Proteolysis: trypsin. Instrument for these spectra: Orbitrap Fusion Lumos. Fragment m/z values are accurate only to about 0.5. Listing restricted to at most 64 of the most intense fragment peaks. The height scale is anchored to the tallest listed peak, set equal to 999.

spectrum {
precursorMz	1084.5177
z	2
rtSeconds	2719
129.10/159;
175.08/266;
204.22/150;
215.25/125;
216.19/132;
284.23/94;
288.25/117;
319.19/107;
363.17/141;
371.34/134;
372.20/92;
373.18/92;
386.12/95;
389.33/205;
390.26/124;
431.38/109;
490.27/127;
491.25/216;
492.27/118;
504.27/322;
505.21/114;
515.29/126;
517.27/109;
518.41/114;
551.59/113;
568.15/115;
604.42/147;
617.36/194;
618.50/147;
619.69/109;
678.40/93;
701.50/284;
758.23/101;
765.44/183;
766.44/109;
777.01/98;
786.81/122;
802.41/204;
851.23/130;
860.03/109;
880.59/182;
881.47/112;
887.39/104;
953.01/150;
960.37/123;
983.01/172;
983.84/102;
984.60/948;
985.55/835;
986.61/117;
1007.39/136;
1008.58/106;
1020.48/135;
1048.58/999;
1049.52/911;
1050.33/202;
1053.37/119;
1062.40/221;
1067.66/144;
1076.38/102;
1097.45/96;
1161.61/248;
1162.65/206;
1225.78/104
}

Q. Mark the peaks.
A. 175.08 (y1), 215.25 (b2), 284.23 (b3-H2O), 288.25 (y2), 371.34 (b4-H2O or y3-H2O), 389.33 (y3 or b4), 490.27 (y4), 517.27 (b5), 604.42 (b6), 765.44 (y6), 766.44 (y6 13C), 880.59 (y7), 881.47 (y7 13C), 1007.39 (b9), 1008.58 (b9 13C), 1048.58 (y9), 1161.61 (y10), 1162.65 (y10 13C)

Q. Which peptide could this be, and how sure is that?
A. ITSSQSM(+15.99)QQLPADM(+15.99)QTTLR (prob. 0.99)

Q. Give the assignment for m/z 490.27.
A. The ion at m/z 490.27 is y4, corresponding to the last 4 residues (TTLR), charge 1+.

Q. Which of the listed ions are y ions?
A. y1, y2, y4, y6, y7, y9 and y10.

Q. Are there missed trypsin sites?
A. Missed cleavages: none.